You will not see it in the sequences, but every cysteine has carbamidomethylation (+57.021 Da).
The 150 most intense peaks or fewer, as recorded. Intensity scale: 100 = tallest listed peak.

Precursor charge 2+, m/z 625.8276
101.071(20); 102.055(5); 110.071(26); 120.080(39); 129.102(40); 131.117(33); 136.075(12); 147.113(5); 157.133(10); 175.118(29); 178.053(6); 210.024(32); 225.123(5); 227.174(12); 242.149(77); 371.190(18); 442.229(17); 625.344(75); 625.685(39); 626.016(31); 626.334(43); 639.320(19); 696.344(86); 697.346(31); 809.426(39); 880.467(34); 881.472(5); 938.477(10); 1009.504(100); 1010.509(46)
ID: IQEAIGPFGYR
Conf.: high, 99%
Modifications: none; Chemical formula: C58H87N15O16; Calculated monoisotopic mass: 1249.6455 Da; Mass error: -3.9 ppm; Bonds covered: 6 of 10; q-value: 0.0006; From protein: Epoxyqueuosine reductase (queG, Q88DC7); Residues: 126-136; Protein's organism: Pseudomonas putida; Observed mass: 1249.641 Da
Peak annotations:
1009.50 → y9
696.34 → y6
242.15 → b2
1010.51 → y9 isotope
120.08 → imm(F)
809.43 → y7
880.47 → y8
697.35 → y6 isotope
175.12 → y1
101.07 → imm(Q)
639.32 → y5
371.19 → b3
442.23 → b4
136.08 → imm(Y)
881.47 → y8 isotope
225.12 → b2-NH3
102.06 → imm(E)

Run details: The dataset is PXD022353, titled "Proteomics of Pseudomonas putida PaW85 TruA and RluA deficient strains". The sample was obtained from Pseudomonas putida KT2440. Sample details: strain: PaW85 (KT2440 isogenic); material: whole cells; genotype: rluA deletion; medium: M9 glucose + casamino acids; time: mid-log phase. The proteins were cleaved with trypsin. Run on LTQ Orbitrap XL.